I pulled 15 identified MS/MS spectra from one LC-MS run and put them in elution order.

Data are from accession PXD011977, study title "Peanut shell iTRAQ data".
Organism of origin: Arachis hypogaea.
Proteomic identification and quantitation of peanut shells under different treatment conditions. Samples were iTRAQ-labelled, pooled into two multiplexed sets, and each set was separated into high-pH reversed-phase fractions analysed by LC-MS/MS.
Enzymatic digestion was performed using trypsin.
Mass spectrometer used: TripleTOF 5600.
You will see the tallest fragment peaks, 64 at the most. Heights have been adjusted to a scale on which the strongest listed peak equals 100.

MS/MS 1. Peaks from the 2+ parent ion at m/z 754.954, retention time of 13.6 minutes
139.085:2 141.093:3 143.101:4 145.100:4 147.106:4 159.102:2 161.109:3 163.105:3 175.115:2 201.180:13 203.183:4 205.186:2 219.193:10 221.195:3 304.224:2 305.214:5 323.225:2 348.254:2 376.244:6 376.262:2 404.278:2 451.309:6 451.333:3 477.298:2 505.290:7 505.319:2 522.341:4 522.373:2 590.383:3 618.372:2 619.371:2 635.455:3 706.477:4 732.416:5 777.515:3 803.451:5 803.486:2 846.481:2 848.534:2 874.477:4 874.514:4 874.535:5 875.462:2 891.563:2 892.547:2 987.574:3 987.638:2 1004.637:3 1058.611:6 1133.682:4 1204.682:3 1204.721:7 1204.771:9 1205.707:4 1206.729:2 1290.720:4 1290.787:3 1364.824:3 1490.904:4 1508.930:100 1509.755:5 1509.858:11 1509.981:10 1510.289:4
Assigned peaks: 305.214 whole tag; 348.254 a1; 376.244 b1; 477.298 a2; 505.290 b2; 505.319 y2-NH3; 590.383 a3; 618.372 b3; 706.477 y4; 732.416 b4; 777.515 y5; 803.451 b5; 874.477 b6; 874.535 y6-NH3; 891.563 y6; 987.574 b7; 1004.637 y7; 1058.611 b8; 1133.682 y8
Matches:
  (itraq8)-AELNAAIAK(itraq8) (0.99)
Calculated mass: 1507.9184 Da

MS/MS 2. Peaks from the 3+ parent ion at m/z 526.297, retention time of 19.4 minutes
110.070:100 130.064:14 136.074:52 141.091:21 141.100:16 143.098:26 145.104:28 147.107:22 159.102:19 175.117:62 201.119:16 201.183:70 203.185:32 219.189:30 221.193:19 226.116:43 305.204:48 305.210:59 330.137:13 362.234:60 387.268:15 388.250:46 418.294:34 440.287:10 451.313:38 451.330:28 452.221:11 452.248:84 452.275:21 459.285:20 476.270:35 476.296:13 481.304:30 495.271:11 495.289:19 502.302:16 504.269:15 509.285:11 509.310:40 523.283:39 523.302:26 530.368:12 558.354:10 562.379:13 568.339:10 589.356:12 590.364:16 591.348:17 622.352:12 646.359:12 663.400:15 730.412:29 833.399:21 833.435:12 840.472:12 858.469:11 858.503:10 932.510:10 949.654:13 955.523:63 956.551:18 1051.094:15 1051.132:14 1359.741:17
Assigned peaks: 175.117 y1; 305.210 whole tag; 387.268 y3; 452.248 b1; 459.285 b2-CH4SO; 495.289 a2; 502.302 y4; 523.283 b2; 558.354 b3-CH4SO; 622.352 b3; 730.412 y6; 840.472 y7-H2O; 858.469 y7; 955.523 y8
Matches:
  (itraq8)-M(ox)AVPQVEDIVR (0.99)
Calculated mass: 1575.8597 Da

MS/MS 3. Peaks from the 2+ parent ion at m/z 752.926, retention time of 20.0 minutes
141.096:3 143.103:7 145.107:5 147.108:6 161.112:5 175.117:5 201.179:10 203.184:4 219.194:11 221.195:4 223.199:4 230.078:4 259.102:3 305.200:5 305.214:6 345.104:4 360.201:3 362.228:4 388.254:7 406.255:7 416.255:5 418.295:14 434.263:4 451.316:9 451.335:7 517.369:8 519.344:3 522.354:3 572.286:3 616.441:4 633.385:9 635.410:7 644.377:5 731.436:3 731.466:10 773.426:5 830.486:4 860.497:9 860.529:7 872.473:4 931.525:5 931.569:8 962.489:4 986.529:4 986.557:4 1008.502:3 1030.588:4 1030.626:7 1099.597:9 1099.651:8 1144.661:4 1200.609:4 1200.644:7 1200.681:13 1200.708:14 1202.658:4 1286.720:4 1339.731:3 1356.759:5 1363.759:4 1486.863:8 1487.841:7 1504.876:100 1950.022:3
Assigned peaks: 175.117 y1; 406.255 b1; 416.255 y3; 519.344 b2; 633.385 b3; 644.377 y5; 773.426 y6; 872.473 y7; 986.529 y8; 1099.597 y9; 1200.644 b8-NH3
Matches:
  (itraq8)-TLNVEVEQLR (0.90)
Calculated mass: 1503.8564 Da

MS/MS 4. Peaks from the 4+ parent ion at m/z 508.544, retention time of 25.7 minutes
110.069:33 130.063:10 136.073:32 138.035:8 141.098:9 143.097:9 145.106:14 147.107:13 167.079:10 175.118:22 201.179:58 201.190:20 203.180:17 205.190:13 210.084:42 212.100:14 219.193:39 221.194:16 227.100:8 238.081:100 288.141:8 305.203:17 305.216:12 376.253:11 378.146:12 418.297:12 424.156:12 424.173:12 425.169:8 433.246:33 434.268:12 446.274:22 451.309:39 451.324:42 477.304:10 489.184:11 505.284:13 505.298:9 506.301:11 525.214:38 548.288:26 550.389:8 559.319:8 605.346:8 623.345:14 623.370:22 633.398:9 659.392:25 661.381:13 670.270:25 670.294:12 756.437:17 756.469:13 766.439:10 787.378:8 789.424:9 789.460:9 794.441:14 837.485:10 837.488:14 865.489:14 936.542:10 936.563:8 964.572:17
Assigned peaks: 175.118 y1; 305.216 whole tag; 433.246 b5++; 446.274 y4; 559.319 b2-NH3; 659.392 y6; 756.437 y7; 794.441 b4; 837.488 a5; 865.489 b5
Matches:
  (itraq8)-RDAFAVPITPNVSLAR (0.90)
Calculated mass: 2030.1580 Da; From protein: Ferritin (Ahy_B02g061339, A0A445AKT4)

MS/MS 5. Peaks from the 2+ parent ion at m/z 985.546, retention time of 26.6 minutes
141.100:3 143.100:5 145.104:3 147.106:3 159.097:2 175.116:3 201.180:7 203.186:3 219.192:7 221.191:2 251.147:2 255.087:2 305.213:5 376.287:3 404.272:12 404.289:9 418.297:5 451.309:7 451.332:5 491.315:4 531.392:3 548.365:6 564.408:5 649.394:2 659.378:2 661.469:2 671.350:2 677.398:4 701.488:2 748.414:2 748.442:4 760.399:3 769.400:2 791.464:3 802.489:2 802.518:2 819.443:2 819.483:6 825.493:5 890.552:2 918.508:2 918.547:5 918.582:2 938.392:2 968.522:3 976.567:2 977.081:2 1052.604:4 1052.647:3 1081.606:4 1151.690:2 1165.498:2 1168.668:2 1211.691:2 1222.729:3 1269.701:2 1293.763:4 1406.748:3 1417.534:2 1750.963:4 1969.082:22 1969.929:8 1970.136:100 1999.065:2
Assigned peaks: 376.287 a1; 404.289 b1; 451.332 y1; 491.315 b2; 564.408 y2; 649.394 a3; 659.378 b3-H2O; 677.398 b3; 748.442 b4; 802.518 y4; 819.483 b5; 890.552 a6; 918.547 b6; 976.567 prec-H2O++; 977.081 prec-NH3++; 1052.604 y6; 1081.606 b7; 1151.690 y7; 1168.668 b8; 1222.729 y8; 1269.701 b9; 1293.763 y9; 1406.748 b10
Matches:
  (itraq8)-VSWAAVYSTHLK(itraq8) (0.99)
Calculated mass: 1969.1247 Da

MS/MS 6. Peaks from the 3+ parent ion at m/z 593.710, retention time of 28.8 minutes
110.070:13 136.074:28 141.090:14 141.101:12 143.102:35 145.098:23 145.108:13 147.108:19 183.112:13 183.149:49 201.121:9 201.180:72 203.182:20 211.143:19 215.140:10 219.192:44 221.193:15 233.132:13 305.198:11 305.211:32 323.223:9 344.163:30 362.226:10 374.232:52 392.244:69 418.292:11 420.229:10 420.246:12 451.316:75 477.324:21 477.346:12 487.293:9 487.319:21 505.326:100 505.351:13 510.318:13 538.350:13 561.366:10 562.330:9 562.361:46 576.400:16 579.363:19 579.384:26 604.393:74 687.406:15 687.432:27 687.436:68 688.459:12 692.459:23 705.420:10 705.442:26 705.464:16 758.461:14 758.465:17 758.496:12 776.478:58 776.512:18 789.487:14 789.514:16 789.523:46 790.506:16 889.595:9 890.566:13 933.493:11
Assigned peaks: 183.112 internal VT-H2O; 183.149 internal PL-CO; 201.121 internal VT; 211.143 internal PL; 215.140 internal LT; 305.211 whole tag; 392.244 b1; 451.316 y1; 487.319 b2-H2O; 505.326 b2; 561.366 y2-H2O; 576.400 a3; 579.363 y8-H2O++; 604.393 b3; 687.436 b4-H2O; 692.459 y3; 705.442 b4; 758.465 b5-H2O; 776.478 b5; 789.514 y4; 890.566 y5
Matches:
  (itraq8)-SLVTALTPLQK(itraq8) (0.99)
Calculated mass: 1778.1127 Da

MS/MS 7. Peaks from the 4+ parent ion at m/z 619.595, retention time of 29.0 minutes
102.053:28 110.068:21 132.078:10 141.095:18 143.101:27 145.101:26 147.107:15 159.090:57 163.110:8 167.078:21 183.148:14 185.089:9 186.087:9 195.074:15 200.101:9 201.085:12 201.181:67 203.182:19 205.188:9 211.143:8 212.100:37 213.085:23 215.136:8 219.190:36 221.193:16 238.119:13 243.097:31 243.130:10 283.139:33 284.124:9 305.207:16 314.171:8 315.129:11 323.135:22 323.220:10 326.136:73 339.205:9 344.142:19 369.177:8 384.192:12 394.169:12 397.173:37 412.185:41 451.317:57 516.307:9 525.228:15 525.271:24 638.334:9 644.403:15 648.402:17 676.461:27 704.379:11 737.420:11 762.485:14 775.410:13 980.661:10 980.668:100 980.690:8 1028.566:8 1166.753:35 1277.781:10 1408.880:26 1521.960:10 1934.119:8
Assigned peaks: 159.090 imm. W; 243.097 b2; 283.139 internal PNA; 314.171 internal AEL; 315.129 internal NAE; 326.136 b3-H2O; 344.142 b3; 397.173 b4-H2O; 412.185 internal PNAE; 451.317 y1; 525.228 b5-H2O; 648.402 y5++; 980.668 y3; 1166.753 y4; 1277.781 y5-H2O; 1408.880 y6; 1521.960 y7
Matches:
  (ac)-AETAQPNAELLEWPK(itraq8)K(itraq8) (0.99)
Calculated mass: 2474.3630 Da

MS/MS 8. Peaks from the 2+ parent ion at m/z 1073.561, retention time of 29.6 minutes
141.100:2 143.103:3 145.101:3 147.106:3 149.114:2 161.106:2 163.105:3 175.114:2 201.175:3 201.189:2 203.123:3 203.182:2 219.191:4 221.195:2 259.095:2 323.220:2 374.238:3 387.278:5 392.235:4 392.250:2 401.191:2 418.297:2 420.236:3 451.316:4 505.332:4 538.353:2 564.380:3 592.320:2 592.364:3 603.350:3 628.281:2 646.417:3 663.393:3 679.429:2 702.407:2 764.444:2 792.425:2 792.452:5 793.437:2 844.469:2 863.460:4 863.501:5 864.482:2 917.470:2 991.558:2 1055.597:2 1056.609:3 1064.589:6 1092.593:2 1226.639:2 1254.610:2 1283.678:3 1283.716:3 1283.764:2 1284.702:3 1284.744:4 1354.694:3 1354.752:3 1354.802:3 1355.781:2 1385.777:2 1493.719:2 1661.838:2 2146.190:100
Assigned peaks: 387.278 y3; 392.250 b1; 505.332 b2; 564.380 a3; 592.364 b3; 603.350 y5; 663.393 b4; 792.452 b5; 917.470 y8; 1055.597 b8-H2O; 1064.589 prec-H2O++; 1283.678 y12; 1354.752 y13; 2146.190 prec
Matches:
  (itraq8)-SLSAEAPLGVANETDVLR (0.90)
Calculated mass: 2145.1584 Da; From protein: SET domain-containing protein (Ahy_A03g010804, A0A445DNK4)

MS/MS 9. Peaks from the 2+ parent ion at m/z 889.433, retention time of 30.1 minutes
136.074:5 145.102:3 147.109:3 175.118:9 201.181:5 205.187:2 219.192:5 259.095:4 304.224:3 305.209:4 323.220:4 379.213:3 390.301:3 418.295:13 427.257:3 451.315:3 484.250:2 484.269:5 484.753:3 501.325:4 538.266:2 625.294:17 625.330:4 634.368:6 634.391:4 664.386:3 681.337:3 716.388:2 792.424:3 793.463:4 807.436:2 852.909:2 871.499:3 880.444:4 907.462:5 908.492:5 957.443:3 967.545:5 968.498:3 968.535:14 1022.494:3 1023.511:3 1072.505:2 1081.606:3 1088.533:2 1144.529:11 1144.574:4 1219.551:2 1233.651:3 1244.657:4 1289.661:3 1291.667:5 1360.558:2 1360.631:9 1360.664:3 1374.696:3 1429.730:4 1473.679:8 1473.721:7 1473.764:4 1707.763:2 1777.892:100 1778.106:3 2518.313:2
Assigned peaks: 175.118 y1; 390.301 a1; 418.295 b1; 501.325 b2-H2O; 538.266 y4; 625.294 y5; 634.368 b3; 880.444 prec-H2O++; 1144.529 y10; 1777.892 prec
Matches:
  (itraq8)-LTDGTVFDSSFER (0.90)
Calculated mass: 1776.8837 Da; From protein: peptidylprolyl isomerase (Ahy_A04g019837, A0A445DGQ0)

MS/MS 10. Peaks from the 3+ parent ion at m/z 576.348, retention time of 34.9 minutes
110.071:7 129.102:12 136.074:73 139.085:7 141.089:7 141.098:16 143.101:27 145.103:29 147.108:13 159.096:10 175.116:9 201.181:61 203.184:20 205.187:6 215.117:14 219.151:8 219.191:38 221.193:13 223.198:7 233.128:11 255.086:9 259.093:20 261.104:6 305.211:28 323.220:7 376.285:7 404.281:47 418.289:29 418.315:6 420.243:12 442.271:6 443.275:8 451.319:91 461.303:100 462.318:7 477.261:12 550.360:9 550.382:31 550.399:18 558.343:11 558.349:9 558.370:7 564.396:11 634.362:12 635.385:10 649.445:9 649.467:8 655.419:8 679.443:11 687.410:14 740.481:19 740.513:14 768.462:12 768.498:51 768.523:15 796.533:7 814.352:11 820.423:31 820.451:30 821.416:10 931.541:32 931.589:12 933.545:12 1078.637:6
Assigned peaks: 136.074 imm. Y; 305.211 whole tag; 376.285 a1; 404.281 b1; 451.319 y1; 461.303 b2; 550.382 y2; 558.349 b3; 649.445 y3; 655.419 b4; 768.498 b5; 796.533 y4; 931.541 b6; 1078.637 b7
Matches:
  (itraq8)-VGPPLYFVVK(itraq8) (0.99)
Calculated mass: 1726.0643 Da

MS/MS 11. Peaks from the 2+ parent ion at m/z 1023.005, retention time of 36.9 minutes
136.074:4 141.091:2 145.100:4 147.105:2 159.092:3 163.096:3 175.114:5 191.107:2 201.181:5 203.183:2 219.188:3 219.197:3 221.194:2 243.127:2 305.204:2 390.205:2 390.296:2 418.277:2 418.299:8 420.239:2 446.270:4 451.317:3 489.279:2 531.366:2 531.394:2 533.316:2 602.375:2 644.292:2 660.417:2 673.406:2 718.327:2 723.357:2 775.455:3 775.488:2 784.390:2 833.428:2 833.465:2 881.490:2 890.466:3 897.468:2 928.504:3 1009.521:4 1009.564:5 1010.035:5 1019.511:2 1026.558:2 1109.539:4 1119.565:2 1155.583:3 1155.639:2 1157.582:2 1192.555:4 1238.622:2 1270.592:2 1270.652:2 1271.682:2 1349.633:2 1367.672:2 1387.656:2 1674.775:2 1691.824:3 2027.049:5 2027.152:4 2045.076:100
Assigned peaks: 136.074 imm. Y; 175.114 y1; 390.205 y3; 390.296 a1; 418.299 b1; 489.279 y4; 531.366 b2; 660.417 b3; 775.455 b4; 890.466 b5; 1009.521 y9-NH3; 1019.511 b6; 1155.583 y10; 1157.582 b8-H2O; 1270.592 y11
Matches:
  (itraq8)-LLEDDEVGFAYVSQR (0.90)
Calculated mass: 2044.0420 Da; From protein: Anthranilate phosphoribosyltransferase (Ahy_A03g011145, A0A445DPT5)

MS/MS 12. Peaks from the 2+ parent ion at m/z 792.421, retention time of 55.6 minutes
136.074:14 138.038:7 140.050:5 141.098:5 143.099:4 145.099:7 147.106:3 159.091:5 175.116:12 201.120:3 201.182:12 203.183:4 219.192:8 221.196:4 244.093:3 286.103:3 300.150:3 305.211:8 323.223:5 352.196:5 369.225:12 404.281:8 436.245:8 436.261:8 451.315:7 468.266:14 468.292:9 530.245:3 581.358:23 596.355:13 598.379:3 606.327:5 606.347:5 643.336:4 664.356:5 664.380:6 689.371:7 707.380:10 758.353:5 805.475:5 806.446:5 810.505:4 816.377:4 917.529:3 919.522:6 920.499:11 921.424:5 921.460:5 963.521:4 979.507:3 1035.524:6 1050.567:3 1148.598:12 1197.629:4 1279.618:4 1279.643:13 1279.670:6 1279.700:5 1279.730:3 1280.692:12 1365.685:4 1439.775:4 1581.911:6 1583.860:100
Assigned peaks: 159.091 imm. W; 175.116 y1; 305.211 whole tag; 436.245 b1; 664.356 b3; 920.499 y7; 1035.524 y8; 1148.598 y9
Matches:
  (itraq8)-MLDEWAVFIR (0.90)
Calculated mass: 1582.8484 Da

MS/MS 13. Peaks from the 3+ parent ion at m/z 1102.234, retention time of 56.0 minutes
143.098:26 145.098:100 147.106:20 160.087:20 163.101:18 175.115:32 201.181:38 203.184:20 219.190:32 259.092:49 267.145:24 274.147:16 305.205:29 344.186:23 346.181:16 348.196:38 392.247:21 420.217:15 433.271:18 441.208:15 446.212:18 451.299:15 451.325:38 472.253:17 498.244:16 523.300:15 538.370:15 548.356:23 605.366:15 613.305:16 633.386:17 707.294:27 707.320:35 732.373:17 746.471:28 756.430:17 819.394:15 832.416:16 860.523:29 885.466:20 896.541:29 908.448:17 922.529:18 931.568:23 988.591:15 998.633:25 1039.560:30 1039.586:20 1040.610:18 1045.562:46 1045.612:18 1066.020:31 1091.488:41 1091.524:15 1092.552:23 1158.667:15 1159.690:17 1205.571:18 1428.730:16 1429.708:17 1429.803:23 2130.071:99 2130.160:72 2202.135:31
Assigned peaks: 348.196 internal SFL; 433.271 b1; 451.325 y1; 633.386 b3; 746.471 b4; 756.430 y4; 860.523 b5; 885.466 y5; 931.568 b6; 988.591 b7; 1045.612 b8; 1158.667 b9; 1429.708 y11; 2130.071 y17-NH3
Matches:
  (itraq8)-QSLINAGGIIEQSFLPGGFSVEMSSK(itraq8) (0.90)
Calculated mass: 3303.7634 Da

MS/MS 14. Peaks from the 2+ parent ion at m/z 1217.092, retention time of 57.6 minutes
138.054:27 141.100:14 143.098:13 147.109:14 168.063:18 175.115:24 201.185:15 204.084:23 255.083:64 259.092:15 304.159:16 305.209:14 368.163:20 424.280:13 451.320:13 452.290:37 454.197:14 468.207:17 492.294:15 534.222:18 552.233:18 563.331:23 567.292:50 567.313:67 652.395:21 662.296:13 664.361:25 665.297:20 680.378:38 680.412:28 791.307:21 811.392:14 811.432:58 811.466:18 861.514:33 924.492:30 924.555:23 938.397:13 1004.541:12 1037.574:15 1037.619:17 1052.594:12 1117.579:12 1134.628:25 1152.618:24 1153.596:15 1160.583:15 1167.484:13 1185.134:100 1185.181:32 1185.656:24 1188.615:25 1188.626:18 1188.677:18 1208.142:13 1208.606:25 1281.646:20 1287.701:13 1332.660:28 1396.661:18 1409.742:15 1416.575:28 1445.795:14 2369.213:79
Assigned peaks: 424.280 a1; 452.290 b1; 492.294 y4; 563.331 y5; 567.313 b2; 652.395 a3; 811.432 b4; 861.514 y8; 1037.619 b6; 1117.579 y11-NH3; 1134.628 b7-H2O; 1152.618 b7; 1185.134 prec-CH4SO++; 1208.142 prec-H2O++; 1208.606 prec-NH3++; 1281.646 y12; 1332.660 y13-CH4SO; 1396.661 y13
Matches:
  (itraq8)-FDLMLLDM(ox)GSEGQLAGLFR (0.90)
Calculated mass: 2432.2387 Da

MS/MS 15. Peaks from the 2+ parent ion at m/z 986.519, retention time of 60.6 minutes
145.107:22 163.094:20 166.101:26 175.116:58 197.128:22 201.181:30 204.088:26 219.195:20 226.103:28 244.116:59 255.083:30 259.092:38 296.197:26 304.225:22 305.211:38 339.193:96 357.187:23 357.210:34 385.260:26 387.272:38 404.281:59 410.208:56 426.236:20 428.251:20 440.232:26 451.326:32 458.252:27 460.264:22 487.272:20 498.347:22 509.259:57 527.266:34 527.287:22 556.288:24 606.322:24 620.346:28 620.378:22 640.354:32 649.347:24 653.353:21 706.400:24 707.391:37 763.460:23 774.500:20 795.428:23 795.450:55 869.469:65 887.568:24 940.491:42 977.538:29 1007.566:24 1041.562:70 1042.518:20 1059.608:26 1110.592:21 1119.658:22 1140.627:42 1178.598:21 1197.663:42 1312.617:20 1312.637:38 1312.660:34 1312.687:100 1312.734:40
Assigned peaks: 175.116 y1; 305.211 whole tag; 404.281 b1; 620.346 b3; 707.391 b4; 795.450 y6; 977.538 prec-H2O++
Matches:
  (itraq8)-VTDSEILDLVNFFR (0.90)
Calculated mass: 1971.0620 Da